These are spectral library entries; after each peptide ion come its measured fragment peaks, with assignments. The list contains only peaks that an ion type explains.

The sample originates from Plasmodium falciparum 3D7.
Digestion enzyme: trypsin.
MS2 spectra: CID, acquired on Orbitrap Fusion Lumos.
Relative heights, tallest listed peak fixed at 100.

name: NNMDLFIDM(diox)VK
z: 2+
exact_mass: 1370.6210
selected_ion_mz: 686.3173
mz: [212.066,229.093,246.182,343.106,360.133,409.211,458.134,475.160,524.238,560.246,571.218,572.276,588.244,629.294,637.323,718.285,735.314,784.390,831.368,848.397,897.474,963.424,1012.501,1143.543,1225.517]
intensity: [5,9,2,11,15,8,16,11,63,3,11,5,20,5,65,13,11,100,15,13,42,2,80,43,4]
ann: ["b(2)-NH3","b(2)","y(2)","b(3)-NH3","b(3)","y(3)","b(4)-NH3","b(4)","y(4)","a(5)","b(5)-NH3","y(9)++","b(5)","y(10)++","y(5)","b(6)-NH3","b(6)","y(6)","b(7)-NH3","b(7)","y(7)","b(8)","y(8)","y(9)","b(10)"]
Chance of being right: 0.90

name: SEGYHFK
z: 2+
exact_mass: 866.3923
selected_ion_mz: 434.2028
mz: [129.102,189.087,199.074,217.082,274.102,276.169,285.135,294.181,326.167,381.682,390.687,574.226,594.305,651.325,721.297]
intensity: [2,30,2,33,5,3,6,15,11,20,5,9,3,100,4]
ann: ["y(1)-H2O","a(2)","b(2)-H2O","b(2)","b(3)","y(2)-H2O","int. HF","y(2)","y(5)++","y(6)-H2O++","y(6)++","b(5)","y(4)","y(5)","b(6)"]
Chance of being right: 0.98

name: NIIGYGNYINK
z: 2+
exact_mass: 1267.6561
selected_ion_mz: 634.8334
mz: [200.139,228.134,261.157,323.208,341.219,374.239,398.237,521.272,533.311,537.303,544.279,561.303,601.296,651.342,708.368,871.430,895.428,928.452,991.486,1041.537]
intensity: [22,14,7,3,27,5,4,67,6,5,5,11,3,6,38,21,7,98,3,100]
ann: ["a(2)","b(2)","y(2)","b(3)-H2O","b(3)","y(3)","b(4)","y(9)++","a(5)","y(4)","b(5)-NH3","b(5)","b(6)-NH3","y(5)","y(6)","y(7)","b(8)","y(8)","b(9)-NH3","y(9)"]
Chance of being right: 0.99

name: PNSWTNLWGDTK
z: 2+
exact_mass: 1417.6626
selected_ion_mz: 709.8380
mz: [212.104,230.150,248.161,281.125,299.135,363.188,420.210,457.221,467.204,468.186,485.216,568.253,588.281,595.286,606.289,719.372,795.382,796.365,813.389,833.417,934.464,982.441,999.468,1120.543,1153.505,1154.498,1171.519,1189.565,1207.575,1321.613]
intensity: [12,6,36,5,17,6,46,11,8,6,8,9,7,22,89,22,10,20,15,55,100,15,8,40,10,13,37,14,75,18]
ann: ["b(2)","y(2)-H2O","y(2)","b(3)-H2O","b(3)","y(3)","y(4)","a(4)","b(4)-H2O","b(4)-NH3","b(4)","b(5)-H2O","y(5)-H2O","y(10)-H2O++","y(5)","y(6)","b(7)-H2O","b(7)-NH3","b(7)","y(7)","y(8)","b(8)-NH3","b(8)","y(9)","b(10)-H2O","b(10)-NH3","b(10)","y(10)-H2O","y(10)","y(11)"]
Chance of being right: 0.99

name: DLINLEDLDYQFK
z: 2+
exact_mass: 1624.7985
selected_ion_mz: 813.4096
mz: [294.182,342.202,404.230,405.212,422.241,439.221,456.246,541.335,552.304,569.330,585.304,642.808,643.311,680.361,681.347,690.841,691.341,698.371,699.354,699.853,700.330,909.460,926.485,928.442,1039.474,1041.512,1057.485,1170.567,1204.575,1267.591,1284.614,1332.633,1397.689,1479.703]
intensity: [12,10,5,5,12,7,15,3,9,28,46,3,4,3,12,5,6,13,23,28,59,9,24,74,9,17,100,28,15,7,54,14,4,12]
ann: ["y(2)","b(3)","y(3)-H2O","y(3)-NH3","y(3)","b(4)-NH3","b(4)","a(5)","b(5)-NH3","b(5)","y(4)","y(10)++","y(10)++ iso1","b(6)-H2O","b(6)-NH3","y(11)-NH3++","y(11)-NH3++ iso1","b(6)","y(11)++","y(11)++ iso1","y(5)","b(8)-NH3","b(8)","y(7)","y(8)-H2O","b(9)","y(8)","y(9)","b(10)","y(10)-NH3","y(10)","b(11)","y(11)","b(12)"]
Chance of being right: 0.90

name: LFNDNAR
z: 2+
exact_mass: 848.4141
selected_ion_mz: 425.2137
mz: [233.165,246.157,261.160,295.139,360.199,368.672,375.202,475.226,490.229,572.242,589.269,719.309,736.337]
intensity: [49,2,23,1,4,8,2,10,2,3,100,1,9]
ann: ["a(2)","y(2)","b(2)","y(5)++","y(3)","y(6)++","b(3)","y(4)","b(4)","y(5)-NH3","y(5)","y(6)-NH3","y(6)"]
Chance of being right: 0.99